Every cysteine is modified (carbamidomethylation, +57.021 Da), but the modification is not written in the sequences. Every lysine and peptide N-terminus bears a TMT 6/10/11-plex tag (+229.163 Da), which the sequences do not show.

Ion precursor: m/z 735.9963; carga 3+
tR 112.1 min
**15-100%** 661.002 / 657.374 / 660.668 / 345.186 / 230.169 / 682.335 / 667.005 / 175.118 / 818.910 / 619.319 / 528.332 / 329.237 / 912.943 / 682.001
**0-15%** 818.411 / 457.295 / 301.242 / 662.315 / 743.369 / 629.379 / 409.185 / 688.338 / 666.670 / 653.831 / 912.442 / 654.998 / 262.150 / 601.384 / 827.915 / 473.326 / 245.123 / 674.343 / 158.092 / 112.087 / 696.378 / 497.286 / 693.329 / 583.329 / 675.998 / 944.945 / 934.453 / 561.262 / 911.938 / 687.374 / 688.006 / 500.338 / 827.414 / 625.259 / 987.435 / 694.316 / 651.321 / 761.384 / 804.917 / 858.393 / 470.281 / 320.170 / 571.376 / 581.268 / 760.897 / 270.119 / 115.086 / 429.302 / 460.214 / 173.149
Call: VQAEPM[Oxidation]REDS[Phospho]ITDM[Oxidation]SR
How sure: 95%
Modified residues: oxidation on M6, phosphorylation on S10 and oxidation on M14; Theoretical neutral mass: 2204.9646 Da; Matched intensity: 37%; Cleavages seen: 9 of 15; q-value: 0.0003; Source protein: Calcium-dependent protein kinase (CHLRE_19g750597v5, A0A2K3CND8); Position in protein: 497-512; Order not shown by the fragments: P5-D9, S10-I11, T12-D13
Fragment annotation: y1 (175.12), y2 (262.15), y3 (409.19), y5 (625.26), b1 (329.24), b2 (457.30), b3 (528.33), b4 (657.37), b9^2+ (651.32), y1-NH3 (158.09), y2-NH3 (245.12), y3-CH4SO (345.19), y4-CH4SO (460.21), y5-CH4SO (561.26), y6-CH4SO (674.34), a1 (301.24), a2 (429.30), a3 (500.34), a4 (629.38), immonium R-NH3 (112.09), cleaved tag (230.17)

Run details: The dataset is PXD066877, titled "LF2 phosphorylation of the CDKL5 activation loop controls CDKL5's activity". The sample was taken from Chlamydomonas reinhardtii. The study asks how the kinase CDKL5 (LF5) is activated by LF2 and how its loss changes cilia in Chlamydomonas. Purified flagella from wild type and lf5 mutant cells, along with CDKL5 mutant and rescued strains, were compared by TMT-labelled proteomics and phosphoproteomics. Each run holds a TMT mix of several strains. Sample details: method: TMT 6-plex, Q Exactive Plus. Proteolysis: trypsin. Fragmentation by HCD.